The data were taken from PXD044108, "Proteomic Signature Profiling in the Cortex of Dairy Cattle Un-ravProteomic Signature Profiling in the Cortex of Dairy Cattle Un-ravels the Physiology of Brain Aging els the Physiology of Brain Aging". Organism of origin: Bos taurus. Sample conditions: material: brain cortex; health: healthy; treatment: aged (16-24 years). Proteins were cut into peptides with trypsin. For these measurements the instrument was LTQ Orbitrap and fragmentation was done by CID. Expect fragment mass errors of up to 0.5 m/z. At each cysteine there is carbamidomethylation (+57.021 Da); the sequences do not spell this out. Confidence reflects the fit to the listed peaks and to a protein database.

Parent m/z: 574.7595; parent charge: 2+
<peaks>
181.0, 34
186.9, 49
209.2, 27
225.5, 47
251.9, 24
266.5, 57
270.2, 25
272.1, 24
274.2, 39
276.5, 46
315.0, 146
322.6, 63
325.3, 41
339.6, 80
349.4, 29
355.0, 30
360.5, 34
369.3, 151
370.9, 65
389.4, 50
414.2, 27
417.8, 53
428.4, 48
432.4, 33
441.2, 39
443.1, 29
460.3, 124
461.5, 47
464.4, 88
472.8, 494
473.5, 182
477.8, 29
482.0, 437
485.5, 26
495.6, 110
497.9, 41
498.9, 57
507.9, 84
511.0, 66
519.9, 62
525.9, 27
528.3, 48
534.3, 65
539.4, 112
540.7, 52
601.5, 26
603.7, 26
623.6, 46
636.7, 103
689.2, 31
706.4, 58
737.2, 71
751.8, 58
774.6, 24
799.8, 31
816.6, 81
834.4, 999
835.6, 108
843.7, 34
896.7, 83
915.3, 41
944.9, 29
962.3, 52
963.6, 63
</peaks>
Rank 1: SVQPTGDDDSK
Confidence: very high
Modified residues: none
Chemical formula: C45H73N13O22
Calculated monoisotopic mass: 1147.4993 Da
Precursor mass error: +4.5 ppm
Cleavages seen: 6 of 10
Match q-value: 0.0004
Source protein: Dual specificity calcium/calmodulin-dependent 3',5'-cyclic nucleotide phosphodiesterase 1B (PDE1B, Q01061)
Location: 441-451
Stretches of unproven order: S1-V2, T5-D7, S10-K11
Peaks accounted for:
b(3): 315.0
y(3): 349.4
y(7) 2+: 369.3
y(4): 464.4
y(9)-H2O 2+: 472.8
y(9) 2+: 482.0
y(7): 737.2
y(8): 834.4
y(8) isotope: 835.6
b(9): 915.3